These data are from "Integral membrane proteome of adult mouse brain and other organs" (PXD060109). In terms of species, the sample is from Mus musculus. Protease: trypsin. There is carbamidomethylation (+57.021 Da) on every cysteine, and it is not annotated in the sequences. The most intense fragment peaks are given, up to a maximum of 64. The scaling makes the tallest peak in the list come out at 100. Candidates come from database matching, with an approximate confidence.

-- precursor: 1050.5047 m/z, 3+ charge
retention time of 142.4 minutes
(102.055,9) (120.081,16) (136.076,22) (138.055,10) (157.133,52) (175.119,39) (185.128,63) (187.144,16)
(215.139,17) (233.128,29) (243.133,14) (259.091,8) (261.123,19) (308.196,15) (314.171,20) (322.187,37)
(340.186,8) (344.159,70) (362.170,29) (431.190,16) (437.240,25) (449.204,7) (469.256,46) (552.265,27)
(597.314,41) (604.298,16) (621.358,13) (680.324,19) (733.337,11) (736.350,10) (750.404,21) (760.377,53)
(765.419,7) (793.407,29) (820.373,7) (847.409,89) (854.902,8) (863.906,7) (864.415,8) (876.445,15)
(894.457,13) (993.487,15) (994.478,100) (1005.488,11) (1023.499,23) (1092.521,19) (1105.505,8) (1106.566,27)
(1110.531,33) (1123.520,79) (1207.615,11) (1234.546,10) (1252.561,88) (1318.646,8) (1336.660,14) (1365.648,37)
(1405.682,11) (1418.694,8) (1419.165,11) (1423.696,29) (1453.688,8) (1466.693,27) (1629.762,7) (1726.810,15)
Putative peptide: ALEPPLEDQLTESPYTLEEFSYQFFR
Estimated confidence: 99%
Mods: none
Chemical formula: C146H209N31O47
Calculated monoisotopic mass: 3148.4917 Da
Precursor error: +0.2 ppm
Bond coverage: 21 of 25
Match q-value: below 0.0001
Species: Mus musculus
Precursor neutral mass: 3148.492 Da
Order not fixed by the main ion series: A1-L2, P4-L6, D8-Q9
Peak labels:
(102.055,9)[E immonium] (120.081,16)[F immonium] (136.076,22)[Y immonium] (138.055,10)[n/a] (157.133,52)[a2] (175.119,39)[y1] (185.128,63)[b2] (187.144,16)[int(LT-CO)]
(215.139,17)[int(LT)] (233.128,29)[int(PY-CO)] (243.133,14)[int(LE)] (259.091,8)[int(EE)] (261.123,19)[int(PY)] (308.196,15)[int(PPL)] (314.171,20)[b3] (322.187,37)[y2]
(340.186,8)[int(LEP)] (344.159,70)[int(PYT-H2O)] (362.170,29)[int(PYT)] (431.190,16)[n/a] (437.240,25)[int(LEPP)] (449.204,7)[int(SPYT)] (469.256,46)[y3] (552.265,27)[int(PPLED)]
(597.314,41)[y4] (604.298,16)[int(PYTLE)] (621.358,13)[b6] (680.324,19)[int(PPLEDQ)] (733.337,11)[int(PYTLEE)] (736.350,10)[n/a] (750.404,21)[b7] (760.377,53)[y5]
(765.419,7)[n/a] (793.407,29)[n/a] (820.373,7)[n/a] (847.409,89)[y6] (854.902,8)[y13-H2O²⁺] (863.906,7)[y13²⁺] (864.415,8)[y13²⁺ M+1] (876.445,15)[n/a]
(894.457,13)[n/a] (993.487,15)[b9] (994.478,100)[y7] (1005.488,11)[n/a] (1023.499,23)[n/a] (1092.521,19)[n/a] (1105.505,8)[y8-H2O] (1106.566,27)[b10]
(1110.531,33)[n/a] (1123.520,79)[y8] (1207.615,11)[b11] (1234.546,10)[y9-H2O] (1252.561,88)[y9] (1318.646,8)[b12-H2O] (1336.660,14)[b12] (1365.648,37)[y10]
(1405.682,11)[b13-H2O] (1418.694,8)[n/a] (1419.165,11)[n/a] (1423.696,29)[b13] (1453.688,8)[n/a] (1466.693,27)[y11] (1629.762,7)[y12] (1726.810,15)[y13]